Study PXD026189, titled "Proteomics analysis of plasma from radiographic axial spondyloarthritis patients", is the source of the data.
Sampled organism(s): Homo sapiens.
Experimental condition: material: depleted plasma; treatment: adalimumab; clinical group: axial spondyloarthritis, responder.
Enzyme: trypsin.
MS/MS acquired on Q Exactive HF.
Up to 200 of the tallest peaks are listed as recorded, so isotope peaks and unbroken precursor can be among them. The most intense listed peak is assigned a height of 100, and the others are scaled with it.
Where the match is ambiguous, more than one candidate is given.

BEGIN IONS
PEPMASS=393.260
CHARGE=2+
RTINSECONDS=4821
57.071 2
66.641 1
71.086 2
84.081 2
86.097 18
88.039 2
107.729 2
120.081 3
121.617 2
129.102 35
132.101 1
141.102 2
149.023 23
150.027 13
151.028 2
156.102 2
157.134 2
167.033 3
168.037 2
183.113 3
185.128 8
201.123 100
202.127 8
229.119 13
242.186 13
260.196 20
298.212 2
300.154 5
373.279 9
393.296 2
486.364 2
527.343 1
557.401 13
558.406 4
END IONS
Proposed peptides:
1. DIALLKL	50%
2. DIALIKL	50%
The I/L forms fit the peaks equally well.
Peaks accounted for (first sequence): 201.123 [a2] | 260.196 [y2] | 86.097 [L/I immonium] | 242.186 [y2-H2O] | 557.401 [y5] | 229.119 [b2] | 373.279 [y3] | 202.127 [a2 13C] | 185.128 [internal IA] | 300.154 [b3] | 558.406 [y5 13C] | 486.364 [y4] | 88.039 [a1] | 298.212 [internal IAL] | 157.134 [internal IA-CO] | 84.081 [K-NH3 immonium] | 132.101 [y1]